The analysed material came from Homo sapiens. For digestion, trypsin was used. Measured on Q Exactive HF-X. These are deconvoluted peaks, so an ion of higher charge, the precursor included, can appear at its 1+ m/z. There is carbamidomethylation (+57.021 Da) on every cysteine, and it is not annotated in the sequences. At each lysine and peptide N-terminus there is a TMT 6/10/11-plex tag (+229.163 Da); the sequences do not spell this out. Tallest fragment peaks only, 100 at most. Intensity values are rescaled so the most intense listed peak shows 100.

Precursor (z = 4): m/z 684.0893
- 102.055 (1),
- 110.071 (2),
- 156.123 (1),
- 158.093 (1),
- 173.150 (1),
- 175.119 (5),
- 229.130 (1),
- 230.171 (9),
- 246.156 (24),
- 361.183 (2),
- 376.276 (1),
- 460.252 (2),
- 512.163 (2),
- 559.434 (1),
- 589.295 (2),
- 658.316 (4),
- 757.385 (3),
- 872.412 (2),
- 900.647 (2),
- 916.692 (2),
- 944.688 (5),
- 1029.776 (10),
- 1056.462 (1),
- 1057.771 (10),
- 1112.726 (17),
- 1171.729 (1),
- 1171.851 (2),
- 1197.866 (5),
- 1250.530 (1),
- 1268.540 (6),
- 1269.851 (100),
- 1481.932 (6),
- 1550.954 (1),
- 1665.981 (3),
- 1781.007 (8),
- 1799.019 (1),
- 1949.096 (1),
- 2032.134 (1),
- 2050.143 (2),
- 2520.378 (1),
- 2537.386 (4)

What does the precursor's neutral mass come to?
The value is 2732.328 Da, the product of (m/z − 1.00728) and 4.

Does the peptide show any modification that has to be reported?
Yes, namely phosphorylation on S8 and phosphorylation on S12.

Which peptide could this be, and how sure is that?
* KKIPDPDS(ph)DDVS(ph)EVDAR 99%

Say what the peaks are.
| m/z | ion |
|---|---|
| 102.055 | imm E |
| 158.093 | y1-NH3 |
| 175.119 | y1 |
| 229.130 | y2-NH3 |
| 230.171 | cleaved tag |
| 246.156 | y2 |
| 361.183 | y3 |
| 460.252 | y4 |
| 559.434 | a1 |
| 589.295 | y5 |
| 658.316 | y6-H3PO4 |
| 757.385 | y7-H3PO4 |
| 872.412 | y8-H3PO4 |
| 916.692 | a2 |
| 944.688 | b2 |
| 1029.776 | a3 |
| 1057.771 | b3 |
| 1269.851 | b5 |
| 1481.932 | b7 |
| 1550.954 | b8-H3PO4 |
| 1665.981 | b9-H3PO4 |
| 1781.007 | b10-H3PO4 |

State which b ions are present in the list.
b2, b3, b5 and b7.